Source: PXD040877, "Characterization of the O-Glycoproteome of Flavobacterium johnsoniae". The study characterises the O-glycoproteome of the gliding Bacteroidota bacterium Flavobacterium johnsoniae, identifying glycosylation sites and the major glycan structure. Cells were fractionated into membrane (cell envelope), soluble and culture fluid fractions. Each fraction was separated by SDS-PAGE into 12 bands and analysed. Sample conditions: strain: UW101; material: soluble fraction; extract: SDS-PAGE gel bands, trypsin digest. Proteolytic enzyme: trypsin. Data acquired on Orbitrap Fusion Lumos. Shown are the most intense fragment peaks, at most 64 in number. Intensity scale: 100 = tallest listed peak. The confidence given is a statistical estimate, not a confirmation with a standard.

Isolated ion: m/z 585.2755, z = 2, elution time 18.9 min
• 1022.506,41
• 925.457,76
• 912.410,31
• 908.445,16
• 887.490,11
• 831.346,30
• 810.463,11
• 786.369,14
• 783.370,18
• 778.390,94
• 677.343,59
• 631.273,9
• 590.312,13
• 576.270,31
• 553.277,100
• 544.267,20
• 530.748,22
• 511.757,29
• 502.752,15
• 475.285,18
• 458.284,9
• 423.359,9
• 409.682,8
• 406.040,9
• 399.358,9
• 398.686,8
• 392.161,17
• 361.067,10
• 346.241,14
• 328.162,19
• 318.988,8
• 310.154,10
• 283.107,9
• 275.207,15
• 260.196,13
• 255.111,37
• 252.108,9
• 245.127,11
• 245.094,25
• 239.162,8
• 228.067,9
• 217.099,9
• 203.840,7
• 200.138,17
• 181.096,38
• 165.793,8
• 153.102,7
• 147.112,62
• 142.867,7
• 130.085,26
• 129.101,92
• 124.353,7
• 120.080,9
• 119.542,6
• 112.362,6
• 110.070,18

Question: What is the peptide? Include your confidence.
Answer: M[+15.9949]PFTSDEAKK
Confidence in the match: 99%

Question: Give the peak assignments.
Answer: immonium F at 120.080, y1-H2O at 129.101, y1-NH3 at 130.085, y1 at 147.112, b2-CH4SO at 181.096, AK internal at 200.138, a2 at 217.099, b2 at 245.094, PF internal at 245.127, y2 at 275.207, b3-CH4SO at 328.162, y3 at 346.241, b3 at 392.161, y4 at 475.285, y9-H2O^2 at 502.752, y9^2 at 511.757, parent-CH4SO^2 at 553.277, parent-H2O^2 at 576.270, y5 at 590.312, b6-CH4SO at 631.273, y6 at 677.343, y7 at 778.390, b8-CH4SO at 831.346, y8 at 925.457, y9 at 1022.506

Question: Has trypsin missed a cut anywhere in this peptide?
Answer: 1 skipped, after K9.